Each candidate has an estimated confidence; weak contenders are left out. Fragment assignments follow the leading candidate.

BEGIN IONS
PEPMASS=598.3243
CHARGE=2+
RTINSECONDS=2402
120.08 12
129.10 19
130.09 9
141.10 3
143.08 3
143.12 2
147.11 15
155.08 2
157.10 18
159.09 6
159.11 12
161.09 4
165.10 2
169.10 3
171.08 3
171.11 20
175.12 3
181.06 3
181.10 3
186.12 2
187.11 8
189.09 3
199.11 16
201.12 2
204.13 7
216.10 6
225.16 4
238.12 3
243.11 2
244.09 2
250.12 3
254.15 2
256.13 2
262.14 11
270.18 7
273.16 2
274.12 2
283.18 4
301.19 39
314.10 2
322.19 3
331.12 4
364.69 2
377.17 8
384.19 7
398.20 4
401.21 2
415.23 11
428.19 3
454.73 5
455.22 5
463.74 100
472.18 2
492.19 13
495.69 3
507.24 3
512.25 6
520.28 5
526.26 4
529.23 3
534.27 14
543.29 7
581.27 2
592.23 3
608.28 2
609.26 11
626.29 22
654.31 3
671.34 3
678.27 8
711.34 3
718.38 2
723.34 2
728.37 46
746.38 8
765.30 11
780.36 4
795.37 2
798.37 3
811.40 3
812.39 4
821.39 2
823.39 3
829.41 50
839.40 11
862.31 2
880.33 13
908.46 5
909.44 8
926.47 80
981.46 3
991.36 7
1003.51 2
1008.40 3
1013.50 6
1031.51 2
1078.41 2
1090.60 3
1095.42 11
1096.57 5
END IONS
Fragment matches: 129.10 is a2, 130.09 is y1-NH3, 143.12 is GL-CO internal, 147.11 is y1, 155.08 is PG internal, 157.10 is b2, 171.11 is GL internal, 181.10 is PT-H2O internal, 186.12 is y2-H2O, 187.11 is y2-NH3, 199.11 is PT internal, 204.13 is y2, 238.12 is PTG-H2O internal, 243.11 is QN internal, 256.13 is PTG internal, 270.18 is b3, 283.18 is y3-H2O, 301.19 is y3, 364.69 is y7^2, 384.19 is PTGQ internal, 398.20 is y4-NH3, 415.23 is y4, 428.19 is GQQN internal, 454.73 is y9-H2O^2, 455.22 is y9-NH3^2, 463.74 is y9^2, 512.25 is PTGQQ internal, 520.28 is y10^2, 526.26 is y5-NH3, 543.29 is y5, 626.29 is PTGQQN internal, 654.31 is y6-NH3, 671.34 is y6, 711.34 is y7-NH3, 728.37 is y7, 811.40 is y8-H2O, 812.39 is y8-NH3, 829.41 is y8, 908.46 is y9-H2O, 909.44 is y9-NH3, 926.47 is y9, 1096.57 is y11
First choice: VGLPTGQQNPGK, firm, 99%
Modified residues: none | Monoisotopic mass: 1194.6357 Da | Bonds covered: 11 of 11 | Measured neutral mass: 1194.634 Da | Order not shown by the fragments: none
Likely also present: VSQDSWDDDK [z=2] - 262.14 is y2, 377.17 is y3, 492.19 is y4, 678.27 is y5, 765.30 is y6, 880.33 is y7, 1095.42 is y9

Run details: The sample derives from Marchantia polymorpha. Digestion: trypsin. Fragmentation by HCD; spectra measured on Orbitrap Exploris 480.